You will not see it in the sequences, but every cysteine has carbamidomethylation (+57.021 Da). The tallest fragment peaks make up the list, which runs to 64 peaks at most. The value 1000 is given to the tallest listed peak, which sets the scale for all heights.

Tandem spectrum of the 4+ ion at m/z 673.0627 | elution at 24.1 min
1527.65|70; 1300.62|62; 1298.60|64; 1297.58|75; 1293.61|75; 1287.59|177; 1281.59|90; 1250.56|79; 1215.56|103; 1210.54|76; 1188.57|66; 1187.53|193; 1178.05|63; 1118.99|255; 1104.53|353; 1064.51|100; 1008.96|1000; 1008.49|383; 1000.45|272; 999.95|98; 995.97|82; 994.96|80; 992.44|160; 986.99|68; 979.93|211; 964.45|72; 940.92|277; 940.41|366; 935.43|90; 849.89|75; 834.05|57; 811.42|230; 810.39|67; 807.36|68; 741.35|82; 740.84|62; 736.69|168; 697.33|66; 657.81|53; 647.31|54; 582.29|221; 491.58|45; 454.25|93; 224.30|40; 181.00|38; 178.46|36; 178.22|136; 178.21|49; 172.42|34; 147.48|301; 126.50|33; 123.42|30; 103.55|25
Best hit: SSSGYPPNQGAFSTEQSHYPPHSVK
Est. probability: 0.90
Other contenders: none
Modified residues: none
Chemical formula: C118H169N33O40
Error: +0.5 ppm
Share of listed intensity explained: 33%
Bond coverage: 11 of 24
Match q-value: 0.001
Precursor neutral mass: 2688.222 Da
Assigned peaks:
ion	m/z
c18++	940.41
c21++	1118.99
z7	811.42
z10++	582.29
c22++	1187.53
c10	992.44
z4	454.25
c9	935.43
z13++ 13C	741.35
c12	1210.54
z24++	1293.61
c13	1297.58
z15++	849.89
c15	1527.65
c8	807.36
z12++	697.33
z21++	1178.05
z13++	740.84

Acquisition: Recorded for this sample: run type: standard; material: synthetic tryptic peptide pool. The instrument was Orbitrap Fusion ETD, and the fragmentation method was ETD. No biological sample was used; the peptides were synthesised.